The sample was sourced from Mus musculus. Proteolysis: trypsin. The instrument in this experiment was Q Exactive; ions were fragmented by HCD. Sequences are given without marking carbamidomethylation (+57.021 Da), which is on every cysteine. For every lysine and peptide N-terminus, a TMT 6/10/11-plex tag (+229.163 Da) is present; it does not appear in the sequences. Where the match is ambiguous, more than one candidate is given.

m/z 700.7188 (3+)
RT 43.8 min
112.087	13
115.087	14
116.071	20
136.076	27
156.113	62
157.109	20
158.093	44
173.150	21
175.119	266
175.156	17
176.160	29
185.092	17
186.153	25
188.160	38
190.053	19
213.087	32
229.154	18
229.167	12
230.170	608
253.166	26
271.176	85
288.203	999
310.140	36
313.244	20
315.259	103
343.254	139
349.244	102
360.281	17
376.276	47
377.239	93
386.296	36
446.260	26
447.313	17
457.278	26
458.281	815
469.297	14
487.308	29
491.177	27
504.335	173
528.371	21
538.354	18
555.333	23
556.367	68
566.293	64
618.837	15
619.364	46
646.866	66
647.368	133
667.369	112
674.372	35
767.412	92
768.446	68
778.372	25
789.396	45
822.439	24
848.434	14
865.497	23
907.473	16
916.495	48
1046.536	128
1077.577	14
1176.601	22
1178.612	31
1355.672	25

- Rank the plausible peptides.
  IDPPDPTKPDYDIR
Confidence in the match: 99%

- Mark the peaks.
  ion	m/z
immonium R-NH3	112.087
immonium Y	136.076
y1-H2O	157.109
y1-NH3	158.093
y1	175.119
internal-DP-CO	185.092
internal-DP	213.087
tag ion	230.170
y2-NH3	271.176
y2	288.203
internal-DPP	310.140
a1	315.259
b1	343.254
b2	458.281
internal-PDYD	491.177
internal-PTK-H2O	538.354
b3	555.333
internal-PTK	556.367
y4	566.293
y8++	618.837
y9++	667.369
b5	767.412
internal-PDPTK	768.446
y6	778.372
internal-PPDPTK	865.497